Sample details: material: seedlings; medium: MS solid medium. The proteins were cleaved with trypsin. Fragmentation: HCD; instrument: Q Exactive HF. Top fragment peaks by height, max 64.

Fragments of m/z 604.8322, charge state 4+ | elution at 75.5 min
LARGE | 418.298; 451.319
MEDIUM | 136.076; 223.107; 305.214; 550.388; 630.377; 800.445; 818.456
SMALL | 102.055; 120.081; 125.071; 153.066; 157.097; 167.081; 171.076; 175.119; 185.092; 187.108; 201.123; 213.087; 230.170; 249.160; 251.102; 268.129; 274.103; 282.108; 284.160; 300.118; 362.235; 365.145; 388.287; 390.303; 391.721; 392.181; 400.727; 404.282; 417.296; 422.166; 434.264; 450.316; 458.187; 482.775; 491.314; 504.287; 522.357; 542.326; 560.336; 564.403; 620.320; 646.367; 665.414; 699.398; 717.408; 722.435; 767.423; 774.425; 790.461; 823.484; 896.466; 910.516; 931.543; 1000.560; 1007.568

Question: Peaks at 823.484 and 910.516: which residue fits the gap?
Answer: Spacing 87.032 -> serine (S), residue mass 87.032.

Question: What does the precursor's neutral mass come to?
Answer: 2415.300 Da, calculated as (m/z − 1.00728) × 4.

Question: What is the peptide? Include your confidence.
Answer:
1. (tmtpro)-LPDSTLSYLDPSTGDVK(tmtpro) - 0.99

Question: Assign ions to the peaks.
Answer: 451.319 [y1+] | 550.388 [y2+] | 665.414 [y3+] | 722.435 [y4+] | 823.484 [y5+] | 910.516 [y6+] | 1007.568 [y7+] | 504.287 [y7++] | 418.298 [b1+] | 630.377 [b3+] | 717.408 [b4+] | 818.456 [b5+] | 931.543 [b6+] | 699.398 [b4-H2O+] | 800.445 [b5-H2O+] | 1000.560 [b7-H2O+] | 390.303 [a1+] | 790.461 [a5+] | 157.097 [PS-CO internal] | 167.081 [PS-H2O internal] | 185.092 [PS internal] | 201.123 [LS internal] | 213.087 [PD internal] | 223.107 [SY-CO internal] | 251.102 [SY internal] | 274.103 [TGD internal] | 282.108 [PDS-H2O internal] | 300.118 [PDS internal] | 392.181 [YLD internal] | 458.187 [PSTGD internal] | 136.076 [imm. Y] | 305.214 [tag ion]

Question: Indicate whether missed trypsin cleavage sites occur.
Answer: No missed cleavages.

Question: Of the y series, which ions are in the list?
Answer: y1, y2, y3, y4, y5, y6 and y7.

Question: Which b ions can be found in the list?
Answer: b1, b3, b4, b5 and b6.